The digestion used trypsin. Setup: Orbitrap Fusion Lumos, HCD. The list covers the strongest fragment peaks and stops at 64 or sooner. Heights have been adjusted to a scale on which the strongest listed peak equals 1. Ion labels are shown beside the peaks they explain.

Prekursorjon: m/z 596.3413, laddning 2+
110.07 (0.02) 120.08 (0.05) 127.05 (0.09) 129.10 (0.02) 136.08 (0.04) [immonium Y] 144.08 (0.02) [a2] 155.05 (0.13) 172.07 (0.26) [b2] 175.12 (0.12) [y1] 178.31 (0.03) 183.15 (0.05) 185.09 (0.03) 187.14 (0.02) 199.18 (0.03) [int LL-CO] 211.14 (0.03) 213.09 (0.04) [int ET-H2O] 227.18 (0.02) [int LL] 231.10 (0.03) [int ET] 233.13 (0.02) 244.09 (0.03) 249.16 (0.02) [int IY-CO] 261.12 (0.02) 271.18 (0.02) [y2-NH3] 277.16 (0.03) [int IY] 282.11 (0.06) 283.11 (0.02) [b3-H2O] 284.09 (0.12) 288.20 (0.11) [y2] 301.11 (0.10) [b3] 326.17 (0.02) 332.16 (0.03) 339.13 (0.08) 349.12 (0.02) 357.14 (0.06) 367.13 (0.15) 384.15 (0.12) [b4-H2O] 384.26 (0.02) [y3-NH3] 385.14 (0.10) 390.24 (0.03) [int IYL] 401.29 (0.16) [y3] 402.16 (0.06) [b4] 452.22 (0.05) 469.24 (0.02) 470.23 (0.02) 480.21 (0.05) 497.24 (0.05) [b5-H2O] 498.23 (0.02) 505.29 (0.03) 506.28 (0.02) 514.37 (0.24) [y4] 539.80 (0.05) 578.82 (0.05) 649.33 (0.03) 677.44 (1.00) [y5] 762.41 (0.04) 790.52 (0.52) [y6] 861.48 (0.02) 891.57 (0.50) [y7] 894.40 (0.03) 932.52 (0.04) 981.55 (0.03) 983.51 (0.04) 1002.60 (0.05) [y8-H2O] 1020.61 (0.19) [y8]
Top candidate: [+57.0215]-GGETIYLLLR (prob. 65%)